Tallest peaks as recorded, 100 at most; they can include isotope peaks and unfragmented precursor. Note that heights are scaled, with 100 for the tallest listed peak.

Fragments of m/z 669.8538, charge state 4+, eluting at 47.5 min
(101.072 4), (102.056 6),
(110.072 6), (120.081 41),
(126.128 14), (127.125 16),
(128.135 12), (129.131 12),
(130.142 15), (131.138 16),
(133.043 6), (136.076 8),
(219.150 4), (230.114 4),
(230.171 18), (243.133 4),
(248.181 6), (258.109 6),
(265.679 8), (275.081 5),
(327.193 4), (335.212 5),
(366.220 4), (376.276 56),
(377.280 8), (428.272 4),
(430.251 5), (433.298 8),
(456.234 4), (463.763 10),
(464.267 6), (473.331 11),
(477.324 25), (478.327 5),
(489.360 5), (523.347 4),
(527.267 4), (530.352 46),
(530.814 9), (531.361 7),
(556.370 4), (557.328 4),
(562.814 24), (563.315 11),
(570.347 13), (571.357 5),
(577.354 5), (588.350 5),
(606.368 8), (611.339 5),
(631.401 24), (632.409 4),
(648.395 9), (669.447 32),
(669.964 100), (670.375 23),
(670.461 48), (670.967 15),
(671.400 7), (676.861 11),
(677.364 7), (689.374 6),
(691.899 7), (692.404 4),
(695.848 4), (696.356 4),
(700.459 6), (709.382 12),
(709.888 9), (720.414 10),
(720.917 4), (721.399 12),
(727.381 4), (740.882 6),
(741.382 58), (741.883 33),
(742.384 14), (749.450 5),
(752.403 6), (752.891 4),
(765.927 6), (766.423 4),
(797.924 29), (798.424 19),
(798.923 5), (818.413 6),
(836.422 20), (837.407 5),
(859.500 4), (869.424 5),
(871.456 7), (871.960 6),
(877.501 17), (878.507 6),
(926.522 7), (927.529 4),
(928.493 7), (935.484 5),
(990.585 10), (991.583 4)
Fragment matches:
Q immonium	101.072
E immonium	102.056
F immonium	120.081
reporter ion	126.128
reporter ion	127.125
reporter ion	128.135
reporter ion	129.131
reporter ion	130.142
reporter ion	131.138
cleaved tag	230.171
y1	376.276
y1 isotope	377.280
y2	477.324
y2 isotope	478.327
b5(2+)	562.814
b5(2+) isotope	563.315
y3	606.368
b6(2+)	611.339
b7(2+)	676.861
b7(2+) isotope	677.364
y4	721.399
b8(2+)	741.382
b8(2+) isotope	741.883
b8(2+) 2nd isotope	742.384
b9(2+)	797.924
b9(2+) isotope	798.424
b9(2+) 2nd isotope	798.923
y5-H2O	818.413
y5	836.422
b10(2+)	871.456
b10(2+) isotope	871.960
y6	935.484
Candidate: [+229.1629]-K[+229.1629]FM[+15.9949]QDPMEIFVDDETK[+229.1629]
Est. probability: 99%
Not ruled out: n/a
Chemical formula: C111[13C]12H193N22[15N]3O36S2
Theoretical neutral mass: 2675.3795 Da
Cleavages seen: 11 of 15
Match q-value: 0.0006
Protein match: Spliceosome RNA helicase Ddx39b (Ddx39b, Q63413)
Species: Rattus norvegicus
Precursor neutral mass: 2675.386 Da

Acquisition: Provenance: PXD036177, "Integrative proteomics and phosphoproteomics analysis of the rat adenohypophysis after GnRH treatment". Organism of origin: Rattus norvegicus. Sample conditions: material: adenohypophysis; multiplexed conditions: negative control and GnRH (gonadorelin) treated. Digestion was done with trypsin. Acquisition details: instrument Q Exactive HF, fragmentation HCD.